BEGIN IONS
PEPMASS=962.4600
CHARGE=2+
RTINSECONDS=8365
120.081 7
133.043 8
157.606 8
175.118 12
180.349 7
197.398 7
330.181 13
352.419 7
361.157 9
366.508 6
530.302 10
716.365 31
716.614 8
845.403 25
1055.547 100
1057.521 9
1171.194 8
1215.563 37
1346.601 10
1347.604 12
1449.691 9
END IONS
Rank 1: FSIQTMC[Carbamidomethyl]PIEGEGNIAR isolated at M+1 (90%)
PTMs: carbamidomethylation on C7
Explained intensity: 77%
Source protein: Aminoacyl tRNA synthase complex-interacting multifunctional protein 2 (AIMP2, Q13155)
Position in protein: 199-215
Assignments: 175.118: y1 +R | 530.302: y5 | 716.365: y7 +GE | 845.403: y8 +E | 1055.547: y10 +PI | 1215.563: y11 +C[Carbamidomethyl] | 1346.601: y12 +M | 330.181: b3-H2O | 120.081: immonium F | 133.043: immonium C(cam) | 1347.604: y12 M+1

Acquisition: The sample derives from Homo sapiens. Experimental condition: material: peripheral blood mononuclear cells; treatment: inflammatory stimulation plus dexamethasone; extract: cytoplasmic proteins. Proteins were digested with trypsin. Peptides were fragmented with HCD.